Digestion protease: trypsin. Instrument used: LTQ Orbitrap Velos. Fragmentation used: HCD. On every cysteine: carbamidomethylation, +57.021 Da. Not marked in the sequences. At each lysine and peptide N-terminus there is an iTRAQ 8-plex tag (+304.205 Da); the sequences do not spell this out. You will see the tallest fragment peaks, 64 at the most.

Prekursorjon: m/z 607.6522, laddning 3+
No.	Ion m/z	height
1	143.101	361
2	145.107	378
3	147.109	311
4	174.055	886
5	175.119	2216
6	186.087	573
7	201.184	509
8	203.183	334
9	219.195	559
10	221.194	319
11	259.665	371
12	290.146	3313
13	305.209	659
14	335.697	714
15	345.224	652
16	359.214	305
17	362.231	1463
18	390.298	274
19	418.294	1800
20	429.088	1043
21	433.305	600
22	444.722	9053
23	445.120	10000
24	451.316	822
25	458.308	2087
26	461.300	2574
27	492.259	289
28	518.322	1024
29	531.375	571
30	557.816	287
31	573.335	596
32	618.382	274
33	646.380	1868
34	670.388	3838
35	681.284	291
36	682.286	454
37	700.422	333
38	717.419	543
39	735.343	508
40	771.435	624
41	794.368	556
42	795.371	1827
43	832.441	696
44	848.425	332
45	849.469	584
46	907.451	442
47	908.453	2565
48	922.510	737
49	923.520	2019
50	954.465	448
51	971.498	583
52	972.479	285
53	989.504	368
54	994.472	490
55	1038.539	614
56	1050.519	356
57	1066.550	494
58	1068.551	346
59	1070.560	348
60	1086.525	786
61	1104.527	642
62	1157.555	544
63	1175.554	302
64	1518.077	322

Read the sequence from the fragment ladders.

Precursor record: m/z 607.6522 | charge 3+ | neutral mass 1819.935 Da.

The y ions, taken from the C-terminus, build up from water plus a proton (19.018):
y1 175.119: +156.101 = R
y3 345.224: +170.105 = perhaps A + V, or G + L/I (order unknown)
y4 458.308: +113.084 = L/I
y5 573.335: +115.027 = D
y6 670.388: +97.053 = P
y7 771.435: +101.047 = T
y ion 989.504: +218.069 = perhaps A + M(+15.99), or M + S (order unknown)
y ion 1104.527: +115.023 = D
Mass difference, last y ion to MH+: 716.42 = residues left unassigned

b ions read from the N-terminal end; the starting point is a proton (1.007):
b1 362.231: +361.224 = G with the terminal +304.21
b2 461.300: +99.069 = V
b3 518.322: +57.022 = G
b4 646.380: +128.058 = Q
b5 717.419: +71.039 = A
b6 832.441: +115.022 = D
b ion 1050.519: +218.078 = perhaps A + M(+15.99), or M + S (order unknown)

Partial sequence: GVGQAD(218.078 Da)TPDL(170.105 Da)R. L = Leu or Ile.

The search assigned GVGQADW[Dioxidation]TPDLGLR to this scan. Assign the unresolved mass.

The gap of 218.078 is W[Dioxidation], calculated 218.069.
The gap of 170.105 is GL, calculated 170.106.
Whole peptide: calculated 1819.937 Da, measured 1819.935.

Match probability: 0.90
Marked peaks:
175.119 y1
305.209 whole tag
335.697 y6^2
345.224 y3
362.231 b1
433.305 a2
458.308 y4
461.300 b2
518.322 b3
573.335 y5
618.382 a4
646.380 b4
670.388 y6
717.419 b5
771.435 y7
832.441 b6
971.498 y8-18
972.479 y8-17
989.504 y8
1050.519 b7
1086.525 y9-18
1104.527 y9
1157.555 y10-18